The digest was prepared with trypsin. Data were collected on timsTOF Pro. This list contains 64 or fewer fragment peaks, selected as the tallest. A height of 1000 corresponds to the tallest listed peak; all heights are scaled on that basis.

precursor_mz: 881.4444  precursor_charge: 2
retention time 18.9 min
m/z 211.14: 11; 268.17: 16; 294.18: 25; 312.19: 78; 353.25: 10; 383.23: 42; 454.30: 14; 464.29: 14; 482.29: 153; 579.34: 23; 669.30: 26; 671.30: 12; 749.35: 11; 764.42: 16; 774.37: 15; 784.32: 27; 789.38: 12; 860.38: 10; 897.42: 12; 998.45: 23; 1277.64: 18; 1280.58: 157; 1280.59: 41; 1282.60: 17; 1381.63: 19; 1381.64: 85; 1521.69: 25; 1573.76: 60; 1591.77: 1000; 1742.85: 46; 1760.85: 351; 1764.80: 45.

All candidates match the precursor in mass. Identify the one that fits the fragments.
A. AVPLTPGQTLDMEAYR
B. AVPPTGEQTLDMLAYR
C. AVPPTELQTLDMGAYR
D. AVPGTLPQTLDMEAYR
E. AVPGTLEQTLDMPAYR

(A)

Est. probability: 99%
Annotated peaks: y14 = 1591.77 | b5 = 482.29 | y12 = 1381.64 | int. PLT = 312.19 | y14-H2O = 1573.76 | y11 = 1280.59 | y6 = 784.32 | y5 = 669.30 | int. PLT-H2O = 294.18 | b6 = 579.34 | y8 = 998.45 | b8 = 764.42 | b3 = 268.17 | a5 = 454.30 | b5-H2O = 464.29 | y7 = 897.42 | int. PL = 211.14